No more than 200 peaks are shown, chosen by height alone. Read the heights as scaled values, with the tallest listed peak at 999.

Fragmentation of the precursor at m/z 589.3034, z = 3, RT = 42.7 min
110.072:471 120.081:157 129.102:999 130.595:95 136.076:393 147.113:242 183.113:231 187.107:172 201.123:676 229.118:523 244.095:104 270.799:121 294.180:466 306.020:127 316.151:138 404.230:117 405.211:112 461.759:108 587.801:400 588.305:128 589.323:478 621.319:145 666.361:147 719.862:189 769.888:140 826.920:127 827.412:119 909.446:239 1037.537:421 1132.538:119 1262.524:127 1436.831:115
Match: LDVTYHKNEMLQFK, secure, 99%
Calculated monoisotopic mass: 1764.8869 Da | Error: +0.8 ppm | Share of listed intensity explained: 65% | Bond coverage: 7 of 13 | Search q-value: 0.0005 | Neutral mass: 1764.888 Da | Stretches of unproven order: L1-D2, T4-H6, N8-E9, M10-Q12
Peaks accounted for: {"110.07": "imm. H", "120.08": "imm. F", "129.10": "y1-H2O", "136.08": "imm. Y", "147.11": "y1", "201.12": "a2", "229.12": "b2", "294.18": "y2", "316.15": "internal DVT", "404.23": "y3-H2O", "405.21": "y3-NH3", "666.36": "y5", "719.86": "y11 2+", "909.45": "y7", "1037.54": "y8"}

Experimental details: The sample analysed here came from Homo sapiens. Cleaved with trypsin. MS used: Q Exactive HF.